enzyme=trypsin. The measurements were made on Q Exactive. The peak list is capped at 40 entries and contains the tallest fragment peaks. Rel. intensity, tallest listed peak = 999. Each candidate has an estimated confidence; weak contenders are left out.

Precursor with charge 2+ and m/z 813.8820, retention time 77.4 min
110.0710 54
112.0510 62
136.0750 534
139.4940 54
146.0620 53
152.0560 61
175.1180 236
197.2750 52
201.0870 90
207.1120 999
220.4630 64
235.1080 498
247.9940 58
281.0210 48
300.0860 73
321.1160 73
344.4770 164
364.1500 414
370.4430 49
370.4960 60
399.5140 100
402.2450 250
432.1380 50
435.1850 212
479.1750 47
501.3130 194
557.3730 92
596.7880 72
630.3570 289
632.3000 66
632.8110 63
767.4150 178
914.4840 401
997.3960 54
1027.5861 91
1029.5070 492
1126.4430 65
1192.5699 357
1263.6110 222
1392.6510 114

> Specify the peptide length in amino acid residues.
Number of residues: 13.

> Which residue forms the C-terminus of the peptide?
Residue: arginine (R).

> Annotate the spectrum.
{"y_1": 175.12, "y_3": 402.25, "y_4": 501.31, "y_5": 630.36, "y_6": 767.42, "y_7": 914.48, "y_8": 1029.51, "y_9": 1192.57, "y_9 2+": 596.79, "y_10": 1263.61, "y_10 2+": 632.30, "y_11": 1392.65, "b_2": 235.11, "b_3": 364.15, "b_4": 435.19, "b_8": 997.40, "b_9": 1126.44, "a_2": 207.11, "int(EA)": 201.09, "int(EAYD)": 479.18, "imm H": 110.07, "imm Y": 136.08}

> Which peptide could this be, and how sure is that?
AYEAYDFHEVVQR (secure)

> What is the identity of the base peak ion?
Peak m/z 207.1120 -> a_2: the first 2 residues (AY), charge 1+, minus CO.

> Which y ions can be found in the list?
y1, y3, y4, y5, y6, y7, y8, y9, y10 and y11.